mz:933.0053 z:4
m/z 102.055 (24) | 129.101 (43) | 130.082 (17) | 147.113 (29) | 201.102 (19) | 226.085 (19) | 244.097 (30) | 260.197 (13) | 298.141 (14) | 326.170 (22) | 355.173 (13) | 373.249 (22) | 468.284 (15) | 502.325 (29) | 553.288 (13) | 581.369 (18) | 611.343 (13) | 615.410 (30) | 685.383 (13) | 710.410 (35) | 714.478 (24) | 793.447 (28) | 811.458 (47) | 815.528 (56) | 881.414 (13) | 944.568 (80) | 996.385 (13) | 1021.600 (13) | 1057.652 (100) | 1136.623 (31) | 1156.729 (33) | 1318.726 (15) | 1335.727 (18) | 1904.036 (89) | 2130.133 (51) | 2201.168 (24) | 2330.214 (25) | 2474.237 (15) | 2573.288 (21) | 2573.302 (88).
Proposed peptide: VPASLLETPIDLSLKPNDPEAENEVLETVLELIK [95%]
Elemental formula: C167H278N38O57 | Matched intensity: 81% | Bond coverage: 19 of 33 | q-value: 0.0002
Peaks accounted for:
m/z 102.055 (24) "imm E" | 129.101 (43) "y1-H2O" | 130.082 (17) "?" | 147.113 (29) "y1" | 201.102 (19) "?" | 226.085 (19) "?" | 244.097 (30) "?" | 260.197 (13) "y2" | 298.141 (14) "PEA internal" | 326.170 (22) "PID internal" | 355.173 (13) "?" | 373.249 (22) "?" | 468.284 (15) "b5" | 502.325 (29) "y4" | 553.288 (13) "?" | 581.369 (18) "b6" | 611.343 (13) "PASLLE internal" | 615.410 (30) "y5" | 685.383 (13) "?" | 710.410 (35) "b7" | 714.478 (24) "y6" | 793.447 (28) "b8-H2O" | 811.458 (47) "b8" | 815.528 (56) "y7" | 881.414 (13) "?" | 944.568 (80) "y8" | 996.385 (13) "?" | 1021.600 (13) "b10" | 1057.652 (100) "y9" | 1136.623 (31) "b11" | 1156.729 (33) "y10" | 1318.726 (15) "b13-H2O" | 1335.727 (18) "?" | 1904.036 (89) "b18" | 2130.133 (51) "b20" | 2201.168 (24) "b21" | 2330.214 (25) "b22" | 2474.237 (15) "?" | 2573.288 (21) "?" | 2573.302 (88) "b24".

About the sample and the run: Digestion protease: trypsin.